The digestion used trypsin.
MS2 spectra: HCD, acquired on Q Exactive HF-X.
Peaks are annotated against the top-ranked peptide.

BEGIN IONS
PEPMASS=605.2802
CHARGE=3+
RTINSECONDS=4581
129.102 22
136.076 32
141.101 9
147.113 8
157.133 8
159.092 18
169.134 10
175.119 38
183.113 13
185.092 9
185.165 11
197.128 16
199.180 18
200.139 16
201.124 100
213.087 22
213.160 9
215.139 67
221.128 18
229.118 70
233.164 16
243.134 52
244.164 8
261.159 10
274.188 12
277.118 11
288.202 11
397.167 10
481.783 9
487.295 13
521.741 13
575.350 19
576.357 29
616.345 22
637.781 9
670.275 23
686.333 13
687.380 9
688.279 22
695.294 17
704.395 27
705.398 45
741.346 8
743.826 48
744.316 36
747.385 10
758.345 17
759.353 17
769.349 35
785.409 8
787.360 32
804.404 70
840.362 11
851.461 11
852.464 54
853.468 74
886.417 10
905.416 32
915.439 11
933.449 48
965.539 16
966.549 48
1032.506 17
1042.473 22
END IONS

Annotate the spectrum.
y1 = 175.12, y5 = 758.35, y6 = 905.42, y7 = 1042.47, y7^2 = 521.74, y9^2 = 637.78, y10^2 = 695.29, y11^2 = 743.83, b2 = 229.12, a2 = 201.12, imm(Y) = 136.08

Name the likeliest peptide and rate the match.
DLVPDMTHFYEQYR (firm, 99%)

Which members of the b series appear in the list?
b2.

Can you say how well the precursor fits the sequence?
m/z calculated: 605.2786. Resulting error: +2.6 ppm.